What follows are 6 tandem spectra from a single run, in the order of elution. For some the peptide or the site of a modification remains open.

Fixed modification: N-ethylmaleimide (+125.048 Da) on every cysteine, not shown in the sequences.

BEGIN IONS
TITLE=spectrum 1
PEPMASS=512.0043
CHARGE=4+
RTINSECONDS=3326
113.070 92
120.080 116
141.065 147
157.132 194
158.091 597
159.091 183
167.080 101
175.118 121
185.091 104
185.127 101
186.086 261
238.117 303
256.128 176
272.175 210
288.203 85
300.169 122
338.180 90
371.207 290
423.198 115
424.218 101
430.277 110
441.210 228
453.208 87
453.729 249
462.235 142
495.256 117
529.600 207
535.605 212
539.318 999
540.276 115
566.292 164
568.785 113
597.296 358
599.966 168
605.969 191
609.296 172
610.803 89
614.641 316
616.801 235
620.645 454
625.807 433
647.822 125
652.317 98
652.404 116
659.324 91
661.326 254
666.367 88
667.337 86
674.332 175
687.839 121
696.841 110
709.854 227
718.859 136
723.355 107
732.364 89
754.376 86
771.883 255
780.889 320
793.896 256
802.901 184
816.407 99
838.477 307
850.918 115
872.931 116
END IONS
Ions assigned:
| m/z | ion |
|---|---|
| 175.118 | y1 |
| 288.203 | y2 |
| 430.277 | y4 |
| 540.276 | y11++ |
| 568.785 | y12++ |
| 597.296 | y13++ |
| 647.822 | y14++ |
| 718.859 | y16++ |
| 754.376 | y17++ |
| 802.901 | y18++ |
| 186.086 | b2 |
| 441.210 | b5 |
| 609.296 | b7 |
| 674.332 | y15-H2O++ |
| 709.854 | y16-H2O++ |
| 793.896 | y18-H2O++ |
| 872.931 | y20-H2O++ |
| 423.198 | b5-H2O |
| 158.091 | a2 |
| 238.117 | internal APS-H2O |
| 256.128 | internal APS |
| 424.218 | internal PSAPA |
| 495.256 | internal PSAPAA |
Leading candidate: NAPSAPAAATGGAGASPELAALR and an aluminium ion in place of three protons (+23.958 Da), position not fixed by the fragments, 90%

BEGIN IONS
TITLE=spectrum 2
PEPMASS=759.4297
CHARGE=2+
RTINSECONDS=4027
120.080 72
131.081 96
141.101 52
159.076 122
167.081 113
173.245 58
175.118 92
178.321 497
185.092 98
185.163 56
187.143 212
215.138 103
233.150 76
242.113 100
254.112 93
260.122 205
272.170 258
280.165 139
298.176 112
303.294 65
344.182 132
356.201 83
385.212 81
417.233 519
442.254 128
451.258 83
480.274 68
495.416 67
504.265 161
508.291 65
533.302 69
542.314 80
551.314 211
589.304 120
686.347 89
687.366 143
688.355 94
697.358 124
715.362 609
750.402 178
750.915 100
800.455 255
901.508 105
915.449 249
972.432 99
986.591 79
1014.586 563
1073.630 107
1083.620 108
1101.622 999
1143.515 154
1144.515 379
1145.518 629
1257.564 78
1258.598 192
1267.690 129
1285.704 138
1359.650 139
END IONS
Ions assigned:
| m/z | ion |
|---|---|
| 233.150 | y2 |
| 417.233 | y4 |
| 504.265 | y5 |
| 800.455 | b7 |
| 901.508 | b8 |
| 451.258 | b8++ |
| 1014.586 | b9 |
| 1101.622 | b10 |
| 551.314 | b10++ |
| 1285.704 | b12 |
| 215.138 | y2-H2O |
| 442.254 | b8-H2O++ |
| 1083.620 | b10-H2O |
| 542.314 | b10-H2O++ |
| 1267.690 | b12-H2O |
| 986.591 | a9 |
| 1073.630 | a10 |
| 750.915 | precursor-NH3++ |
| 280.165 | internal LSP-H2O |
| 298.176 | internal LSP |
Leading candidate: RTLTQSLTLSPSLT, 90%

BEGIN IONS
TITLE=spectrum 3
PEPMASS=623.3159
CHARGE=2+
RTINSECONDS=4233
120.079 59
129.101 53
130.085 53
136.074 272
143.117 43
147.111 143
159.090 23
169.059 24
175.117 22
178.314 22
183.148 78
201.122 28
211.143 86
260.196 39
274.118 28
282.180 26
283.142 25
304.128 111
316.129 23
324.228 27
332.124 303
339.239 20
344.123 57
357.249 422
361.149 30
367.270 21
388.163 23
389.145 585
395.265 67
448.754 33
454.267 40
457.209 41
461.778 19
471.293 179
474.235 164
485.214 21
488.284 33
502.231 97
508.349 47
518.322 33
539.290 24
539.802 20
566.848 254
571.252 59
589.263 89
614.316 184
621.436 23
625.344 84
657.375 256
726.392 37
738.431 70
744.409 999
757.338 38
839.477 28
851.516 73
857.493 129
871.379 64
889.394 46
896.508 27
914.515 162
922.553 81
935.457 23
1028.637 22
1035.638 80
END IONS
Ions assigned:
| m/z | ion |
|---|---|
| 147.111 | y1 |
| 260.196 | y2 |
| 357.249 | y3 |
| 471.293 | y4 |
| 657.375 | y5 |
| 744.409 | y6 |
| 857.493 | y7 |
| 914.515 | y8 |
| 539.290 | y9++ |
| 169.059 | b2 |
| 332.124 | b3 |
| 389.145 | b4 |
| 502.231 | b5 |
| 589.263 | b6 |
| 889.394 | b8 |
| 129.101 | y1-H2O |
| 130.085 | y1-NH3 |
| 339.239 | y3-H2O |
| 454.267 | y4-NH3 |
| 726.392 | y6-H2O |
| 839.477 | y7-H2O |
| 896.508 | y8-H2O |
| 448.754 | y8-H2O++ |
| 571.252 | b6-H2O |
| 757.338 | b7-H2O |
| 871.379 | b8-H2O |
| 304.128 | a3 |
| 361.149 | a4 |
| 474.235 | a5 |
| 614.316 | precursor-H2O++ |
| 183.148 | internal PL-CO |
| 201.122 | internal LS |
| 211.143 | internal PL |
| 274.118 | internal SW |
| 388.163 | internal SWN |
| 485.214 | internal SWNP |
| 136.074 | imm Y |
| 159.090 | imm W |
Leading candidate: (-18.01)-EGYGLSWNPLK, 75%

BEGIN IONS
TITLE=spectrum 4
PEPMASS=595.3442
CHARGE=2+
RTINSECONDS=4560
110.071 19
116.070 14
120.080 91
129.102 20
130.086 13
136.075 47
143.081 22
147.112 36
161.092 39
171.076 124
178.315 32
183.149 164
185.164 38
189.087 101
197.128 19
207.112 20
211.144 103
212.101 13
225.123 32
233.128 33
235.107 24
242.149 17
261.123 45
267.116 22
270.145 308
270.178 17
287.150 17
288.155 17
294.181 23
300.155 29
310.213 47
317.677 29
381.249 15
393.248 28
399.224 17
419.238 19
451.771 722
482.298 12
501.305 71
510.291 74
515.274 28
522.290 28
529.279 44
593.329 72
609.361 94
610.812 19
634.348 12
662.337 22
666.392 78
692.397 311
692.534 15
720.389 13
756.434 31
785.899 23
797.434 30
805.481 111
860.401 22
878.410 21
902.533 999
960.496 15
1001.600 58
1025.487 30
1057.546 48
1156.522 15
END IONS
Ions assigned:
| m/z | ion |
|---|---|
| 147.112 | y1 |
| 294.181 | y2 |
| 393.248 | y3 |
| 522.290 | y4 |
| 593.329 | y5 |
| 692.397 | y6 |
| 805.481 | y7 |
| 902.533 | y8 |
| 451.771 | y8++ |
| 1001.600 | y9 |
| 501.305 | y9++ |
| 189.087 | b2 |
| 288.155 | b3 |
| 797.434 | b8 |
| 129.102 | y1-H2O |
| 130.086 | y1-NH3 |
| 171.076 | b2-H2O |
| 270.145 | b3-H2O |
| 161.092 | a2 |
| 183.149 | internal PI-CO |
| 197.128 | internal VP |
| 211.144 | internal PI |
| 300.155 | internal VAE |
| 310.213 | internal VPI |
| 381.249 | internal PIVA |
| 399.224 | internal VAEV |
| 510.291 | internal PIVAE |
| 609.361 | internal PIVAEV |
| 120.080 | imm F |
Leading candidate: STVPIVAEVFK, 99%

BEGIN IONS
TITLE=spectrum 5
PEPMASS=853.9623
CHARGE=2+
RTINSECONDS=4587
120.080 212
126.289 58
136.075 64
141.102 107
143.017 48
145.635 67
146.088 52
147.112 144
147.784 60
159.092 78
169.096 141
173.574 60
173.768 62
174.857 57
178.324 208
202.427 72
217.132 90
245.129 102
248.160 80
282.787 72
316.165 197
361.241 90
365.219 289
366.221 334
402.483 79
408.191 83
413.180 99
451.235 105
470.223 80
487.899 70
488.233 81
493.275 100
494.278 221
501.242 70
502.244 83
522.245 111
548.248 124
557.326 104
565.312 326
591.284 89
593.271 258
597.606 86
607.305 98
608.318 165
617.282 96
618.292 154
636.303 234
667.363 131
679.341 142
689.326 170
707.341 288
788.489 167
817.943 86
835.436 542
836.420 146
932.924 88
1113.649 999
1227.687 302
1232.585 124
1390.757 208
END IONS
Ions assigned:
| m/z | ion |
|---|---|
| 147.112 | y1 |
| 248.160 | y2 |
| 361.241 | y3 |
| 788.489 | y7 |
| 1113.649 | y10 |
| 557.326 | y10++ |
| 1227.687 | y11 |
| 1390.757 | y12 |
| 817.943 | y14++ |
| 169.096 | b2 |
| 316.165 | b3 |
| 593.271 | b5 |
| 1232.585 | b11 |
| 141.102 | a2 |
| 408.191 | internal PFY |
| 120.080 | imm F |
| 136.075 | imm Y |
Leading candidate: APFYNPEVSVQILTK with an M+1 precursor, 99%

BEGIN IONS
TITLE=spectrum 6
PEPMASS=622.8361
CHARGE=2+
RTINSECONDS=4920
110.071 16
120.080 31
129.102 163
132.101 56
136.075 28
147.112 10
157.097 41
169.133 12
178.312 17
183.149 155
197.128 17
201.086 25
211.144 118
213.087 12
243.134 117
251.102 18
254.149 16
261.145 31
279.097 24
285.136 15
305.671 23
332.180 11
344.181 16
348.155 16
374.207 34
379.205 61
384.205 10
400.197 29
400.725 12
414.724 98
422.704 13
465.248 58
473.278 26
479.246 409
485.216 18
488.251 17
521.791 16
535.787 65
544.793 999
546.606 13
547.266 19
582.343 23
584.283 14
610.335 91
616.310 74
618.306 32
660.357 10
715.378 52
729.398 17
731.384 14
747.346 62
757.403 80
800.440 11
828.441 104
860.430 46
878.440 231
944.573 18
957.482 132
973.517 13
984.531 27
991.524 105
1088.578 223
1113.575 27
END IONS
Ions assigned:
| m/z | ion |
|---|---|
| 132.101 | y1 |
| 261.145 | y2 |
| 332.180 | y3 |
| 479.246 | y4 |
| 616.310 | y5 |
| 715.378 | y6 |
| 878.440 | y7 |
| 991.524 | y8 |
| 1088.578 | y9 |
| 544.793 | y9++ |
| 157.097 | b2 |
| 254.149 | b3 |
| 984.531 | b9 |
| 1113.575 | b10 |
| 243.134 | y2-H2O |
| 860.430 | y7-H2O |
| 973.517 | y8-H2O |
| 535.787 | y9-H2O++ |
| 129.102 | a2 |
| 169.133 | internal VP-CO |
| 183.149 | internal PL-CO |
| 197.128 | internal VP |
| 201.086 | internal AE |
| 211.144 | internal PL |
| 285.136 | internal HF |
| 348.155 | internal FAE |
| 374.207 | internal PLY |
| 384.205 | internal VHF |
| 400.197 | internal YVH |
| 473.278 | internal VPLY |
| 485.216 | internal HFAE |
| 547.266 | internal YVHF |
| 610.335 | internal PLYVH |
| 757.403 | internal PLYVHF |
| 110.071 | imm H |
| 120.080 | imm F |
| 136.075 | imm Y |
Leading candidate: GVPLYVHFAEL, 99%

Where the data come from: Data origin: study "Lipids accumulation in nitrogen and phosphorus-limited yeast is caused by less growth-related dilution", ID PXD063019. Species in the dataset: Yarrowia lipolytica and Rhodotorula toruloides. Experimental condition: strain: IFO0880; material: cells; method: label-free data-dependent acquisition, Orbitrap Fusion Lumos. Digestion was done with trypsin. The spectra were recorded with HCD fragmentation.